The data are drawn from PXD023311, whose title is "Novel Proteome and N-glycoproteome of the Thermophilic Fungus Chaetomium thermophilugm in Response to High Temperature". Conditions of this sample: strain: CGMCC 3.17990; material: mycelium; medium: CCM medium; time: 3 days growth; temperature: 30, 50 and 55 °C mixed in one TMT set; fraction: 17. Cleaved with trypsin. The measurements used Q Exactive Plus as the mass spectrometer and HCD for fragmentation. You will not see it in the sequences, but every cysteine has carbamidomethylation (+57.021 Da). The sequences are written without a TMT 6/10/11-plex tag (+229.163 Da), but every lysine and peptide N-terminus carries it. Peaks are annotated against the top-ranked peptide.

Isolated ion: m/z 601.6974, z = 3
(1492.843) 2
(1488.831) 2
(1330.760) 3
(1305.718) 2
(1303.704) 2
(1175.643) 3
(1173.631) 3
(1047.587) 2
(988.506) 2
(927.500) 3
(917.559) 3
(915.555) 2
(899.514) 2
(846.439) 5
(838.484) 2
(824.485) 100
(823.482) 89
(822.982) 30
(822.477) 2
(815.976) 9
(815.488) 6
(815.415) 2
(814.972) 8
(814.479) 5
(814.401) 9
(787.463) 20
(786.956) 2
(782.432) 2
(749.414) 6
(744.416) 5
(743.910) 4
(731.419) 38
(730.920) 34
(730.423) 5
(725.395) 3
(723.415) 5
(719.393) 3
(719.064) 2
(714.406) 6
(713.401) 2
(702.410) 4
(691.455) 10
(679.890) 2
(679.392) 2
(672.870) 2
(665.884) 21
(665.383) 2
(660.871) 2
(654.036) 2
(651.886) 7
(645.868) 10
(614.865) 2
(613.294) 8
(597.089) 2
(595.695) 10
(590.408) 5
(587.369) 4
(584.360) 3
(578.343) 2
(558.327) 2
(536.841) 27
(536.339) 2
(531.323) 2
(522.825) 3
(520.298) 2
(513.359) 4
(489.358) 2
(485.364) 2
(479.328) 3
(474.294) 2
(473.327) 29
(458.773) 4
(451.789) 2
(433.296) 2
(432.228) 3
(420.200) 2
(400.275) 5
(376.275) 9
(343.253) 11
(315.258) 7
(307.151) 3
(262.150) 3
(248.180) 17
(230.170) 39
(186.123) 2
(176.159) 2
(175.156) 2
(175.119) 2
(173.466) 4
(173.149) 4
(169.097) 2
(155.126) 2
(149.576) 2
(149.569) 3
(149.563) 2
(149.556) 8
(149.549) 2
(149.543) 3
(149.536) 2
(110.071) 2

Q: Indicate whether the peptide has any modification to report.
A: None.

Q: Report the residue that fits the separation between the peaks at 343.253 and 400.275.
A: That is a gap of 57.022, so it matches glycine (G) (residue mass 57.021).

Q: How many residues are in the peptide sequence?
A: A total of 10 residues.

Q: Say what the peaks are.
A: 376.275 -> y_1 +K, 473.327 -> y_2 +P, 731.419 -> y_4 +EE, 846.439 -> y_5 +D, 645.868 -> y_7++ +SK, 702.410 -> y_8++ +I, 730.920 -> y_9++ +G, 343.253 -> b_1 +I, 400.275 -> b_2 +G, 513.359 -> b_3 +I, 479.328 -> b_5++ +SK, 536.841 -> b_6++ +D, 1330.760 -> b_8 +EE, 665.884 -> b_8++, 714.406 -> b_9++ +P, 584.360 -> y_3-H2O, 713.401 -> y_4-H2O, 315.258 -> a_1, 485.364 -> a_3, 595.695 -> precursor-H2O+++, 230.170 -> whole tag

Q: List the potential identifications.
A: IGISKDEEPK (99%)

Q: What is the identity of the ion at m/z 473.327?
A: The peak at m/z 473.327 is assigned to y_2, which represents the last 2 residues (PK), charge 1+.